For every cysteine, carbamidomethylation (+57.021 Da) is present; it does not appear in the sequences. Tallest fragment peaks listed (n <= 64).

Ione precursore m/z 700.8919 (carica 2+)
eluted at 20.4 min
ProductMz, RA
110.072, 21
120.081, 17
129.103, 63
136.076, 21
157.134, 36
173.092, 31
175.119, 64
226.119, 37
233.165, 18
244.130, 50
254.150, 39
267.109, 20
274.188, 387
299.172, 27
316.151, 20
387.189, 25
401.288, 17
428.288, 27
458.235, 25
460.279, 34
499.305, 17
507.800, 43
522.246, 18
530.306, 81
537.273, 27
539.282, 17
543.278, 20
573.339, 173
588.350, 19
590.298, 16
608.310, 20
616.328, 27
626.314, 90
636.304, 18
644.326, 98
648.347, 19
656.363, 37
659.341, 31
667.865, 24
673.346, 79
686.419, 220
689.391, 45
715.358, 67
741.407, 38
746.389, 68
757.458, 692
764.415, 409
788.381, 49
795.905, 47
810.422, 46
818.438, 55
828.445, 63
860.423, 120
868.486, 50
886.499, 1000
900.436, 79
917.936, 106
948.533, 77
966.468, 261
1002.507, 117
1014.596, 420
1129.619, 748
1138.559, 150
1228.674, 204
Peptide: ATVDKEAILADVR (0.99)
Chemical formula: C60H105N17O21
Calculated monoisotopic mass: 1399.7671 Da
Bonds covered: 9 of 12
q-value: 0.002
Neutral mass: 1399.769 Da
Termini: one end was not made by the enzyme
Ions assigned: 173.09 [b2]; 175.12 [y1]; 244.13 [internal DK]; 254.15 [b3-H2O]; 274.19 [y2]; 316.15 [internal TVD]; 387.19 [b4]; 507.80 [y9^2]; 573.34 [y5]; 616.33 [a6]; 626.31 [b6-H2O]; 644.33 [b6]; 656.36 [y12-H2O^2]; 686.42 [y6]; 715.36 [b7]; 757.46 [y7]; 828.45 [b8]; 868.49 [y8-H2O]; 886.50 [y8]; 1014.60 [y9]; 1129.62 [y10]

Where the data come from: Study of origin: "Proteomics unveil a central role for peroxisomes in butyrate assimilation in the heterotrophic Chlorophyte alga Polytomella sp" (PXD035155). organism=Polytomella sp. SAG 198.80. Proteolytic enzyme: trypsin. Spectra were acquired on Q Exactive HF.